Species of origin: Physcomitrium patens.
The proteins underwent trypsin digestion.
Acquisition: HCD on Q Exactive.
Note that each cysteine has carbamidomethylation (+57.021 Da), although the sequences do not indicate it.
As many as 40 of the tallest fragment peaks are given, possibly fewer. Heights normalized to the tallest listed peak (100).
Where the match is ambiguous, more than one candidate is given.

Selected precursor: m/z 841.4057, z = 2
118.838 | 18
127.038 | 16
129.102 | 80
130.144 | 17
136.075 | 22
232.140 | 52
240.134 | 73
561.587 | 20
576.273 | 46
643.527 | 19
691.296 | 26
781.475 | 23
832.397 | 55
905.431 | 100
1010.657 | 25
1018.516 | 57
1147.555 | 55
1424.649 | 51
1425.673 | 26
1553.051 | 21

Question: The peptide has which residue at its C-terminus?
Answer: R, that is, arginine.

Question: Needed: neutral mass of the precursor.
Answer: Neutral mass: 1680.797 Da; formula: (m/z − 1.00728) × 2.

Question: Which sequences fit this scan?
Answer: {"EKGGYEITIDTQDGR": "very strong, 99%"}

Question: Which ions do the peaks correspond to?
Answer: 232.140 = y2 | 576.273 = y5 | 691.296 = y6 | 905.431 = y8 | 1018.516 = y9 | 1147.555 = y10 | 1424.649 = y13 | 240.134 = b2-H2O | 832.397 = p-H2O^2+ | 136.075 = Y immonium

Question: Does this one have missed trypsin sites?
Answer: The missed-cleavage count is 1, with no cut after K2.